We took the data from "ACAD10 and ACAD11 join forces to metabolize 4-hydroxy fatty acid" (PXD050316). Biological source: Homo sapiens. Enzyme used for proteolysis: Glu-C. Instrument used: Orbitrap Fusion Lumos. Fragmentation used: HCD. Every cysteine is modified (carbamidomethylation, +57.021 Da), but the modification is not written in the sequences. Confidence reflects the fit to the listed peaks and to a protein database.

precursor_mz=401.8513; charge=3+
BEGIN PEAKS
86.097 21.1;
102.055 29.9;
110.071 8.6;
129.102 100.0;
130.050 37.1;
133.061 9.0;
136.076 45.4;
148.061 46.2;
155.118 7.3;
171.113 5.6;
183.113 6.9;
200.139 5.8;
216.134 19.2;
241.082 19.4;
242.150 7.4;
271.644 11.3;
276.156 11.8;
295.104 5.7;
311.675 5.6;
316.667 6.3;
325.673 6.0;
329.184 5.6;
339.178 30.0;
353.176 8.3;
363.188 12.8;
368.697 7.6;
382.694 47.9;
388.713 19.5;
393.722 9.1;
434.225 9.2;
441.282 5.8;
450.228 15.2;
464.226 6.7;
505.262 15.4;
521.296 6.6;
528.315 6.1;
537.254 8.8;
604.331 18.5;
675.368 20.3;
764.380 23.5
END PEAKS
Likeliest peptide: DQHRINYEE
ID confidence: 99%
Could also be: n/a
Modifications: none; Elemental formula: C50H74N16O19; Theoretical neutral mass: 1202.5316 Da; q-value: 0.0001; Protein match: Neuroguidin (NGDN, Q8NEJ9); Position in protein: 235-243; Species: Homo sapiens; Measured neutral mass: 1202.532 Da; Order not fixed by the main ion series: D1-R4
Explained peaks: {"86.097": "Imm-L/I", "102.055": "Imm-E", "110.071": "Imm-H", "130.050": "y1-18", "136.076": "Imm-Y", "148.061": "y1", "316.667": "b5-18^2+", "325.673": "b5^2+", "382.694": "b6^2+", "464.226": "b7^2+", "521.296": "int HRIN", "537.254": "b4", "764.380": "b6"}